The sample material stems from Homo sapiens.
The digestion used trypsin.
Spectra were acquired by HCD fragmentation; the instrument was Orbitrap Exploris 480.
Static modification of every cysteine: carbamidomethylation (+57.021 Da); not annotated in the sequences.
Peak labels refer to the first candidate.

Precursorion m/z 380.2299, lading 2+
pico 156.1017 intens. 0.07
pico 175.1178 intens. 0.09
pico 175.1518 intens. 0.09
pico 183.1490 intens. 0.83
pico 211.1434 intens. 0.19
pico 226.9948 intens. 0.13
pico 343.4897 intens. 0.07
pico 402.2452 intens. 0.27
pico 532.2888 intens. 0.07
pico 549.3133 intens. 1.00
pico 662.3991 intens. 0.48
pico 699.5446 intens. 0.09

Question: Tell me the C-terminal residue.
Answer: Arginine, R.

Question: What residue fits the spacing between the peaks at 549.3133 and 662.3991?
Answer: The residue mass of leucine or isoleucine (L/I) is 113.0841, which matches the gap of 113.0858.

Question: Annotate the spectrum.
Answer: 175.12 y1+, 402.25 y4+, 549.31 y5+, 662.40 y6+, 211.14 b2+, 532.29 y5-NH3+, 183.15 a2+

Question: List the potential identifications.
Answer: PLFGLGR (high, 99%)